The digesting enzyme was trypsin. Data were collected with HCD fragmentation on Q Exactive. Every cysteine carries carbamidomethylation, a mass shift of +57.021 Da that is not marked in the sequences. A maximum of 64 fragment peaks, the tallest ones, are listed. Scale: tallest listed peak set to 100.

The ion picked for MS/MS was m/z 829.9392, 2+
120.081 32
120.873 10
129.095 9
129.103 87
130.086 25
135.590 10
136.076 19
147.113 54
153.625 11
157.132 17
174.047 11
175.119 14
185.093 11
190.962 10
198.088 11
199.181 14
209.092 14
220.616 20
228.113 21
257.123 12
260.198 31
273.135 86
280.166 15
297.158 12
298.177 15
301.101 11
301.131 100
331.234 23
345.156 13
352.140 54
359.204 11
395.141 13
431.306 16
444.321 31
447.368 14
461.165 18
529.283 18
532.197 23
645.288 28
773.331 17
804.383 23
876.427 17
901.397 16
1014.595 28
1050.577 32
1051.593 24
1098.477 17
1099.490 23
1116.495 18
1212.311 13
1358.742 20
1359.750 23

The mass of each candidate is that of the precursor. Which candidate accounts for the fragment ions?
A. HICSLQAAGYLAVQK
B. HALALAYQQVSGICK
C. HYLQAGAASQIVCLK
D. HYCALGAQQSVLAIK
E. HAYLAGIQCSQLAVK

(D)

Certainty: confident
Marked peaks:
y1-H2O	129.103
y1-NH3	130.086
Y immonium	136.076
y1	147.113
internal QQ	257.123
y2	260.198
a2	273.135
b2	301.131
y3	331.234
internal CAL	345.156
internal YCA	395.141
y4	444.321
b3	461.165
b4	532.197
b5	645.288
b7	773.331
b8	901.397
y10	1014.595
b10-H2O	1098.477
b10	1116.495
y13	1358.742
y13 M+1	1359.750